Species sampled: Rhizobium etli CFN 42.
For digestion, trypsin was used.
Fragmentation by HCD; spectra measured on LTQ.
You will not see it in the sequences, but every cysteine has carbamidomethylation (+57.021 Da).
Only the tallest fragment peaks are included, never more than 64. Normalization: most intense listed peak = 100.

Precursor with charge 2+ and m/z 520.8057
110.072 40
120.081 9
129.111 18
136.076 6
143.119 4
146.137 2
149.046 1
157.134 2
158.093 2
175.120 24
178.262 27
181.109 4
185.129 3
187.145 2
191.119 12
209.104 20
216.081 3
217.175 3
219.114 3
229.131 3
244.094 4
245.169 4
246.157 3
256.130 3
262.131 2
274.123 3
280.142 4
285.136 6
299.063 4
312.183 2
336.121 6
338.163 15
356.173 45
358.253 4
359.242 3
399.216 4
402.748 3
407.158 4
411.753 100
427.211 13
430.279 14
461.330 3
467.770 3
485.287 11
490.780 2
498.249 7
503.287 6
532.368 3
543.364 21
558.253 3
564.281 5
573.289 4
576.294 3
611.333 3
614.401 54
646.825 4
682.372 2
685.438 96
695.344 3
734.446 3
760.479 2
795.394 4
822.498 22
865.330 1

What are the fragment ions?
110.072 imm H
120.081 imm F
157.134 int AL-28
158.093 y1-17
175.120 y1
181.109 int HA-28
185.129 int AL
191.119 a2
209.104 int HA
219.114 b2
229.131 y2-17
246.157 y2
280.142 int HAA
285.136 int FH
338.163 b3-18
356.173 b3
359.242 y3
399.216 a4
411.753 y8^2
427.211 b4
430.279 y4
485.287 y9^2
498.249 b5
543.364 y5
611.333 b6
614.401 y6
682.372 b7
685.438 y7
822.498 y8

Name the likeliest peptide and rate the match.
AFHAALAIAR [0.99]

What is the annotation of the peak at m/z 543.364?
The identity of the m/z 543.364 peak is y5: the last 5 residues (LAIAR), charge 1+.

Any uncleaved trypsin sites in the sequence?
No missed sites.

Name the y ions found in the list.
y1, y2, y3, y4, y5, y6, y7, y8 and y9.

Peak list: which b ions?
b2, b3, b4, b5, b6 and b7.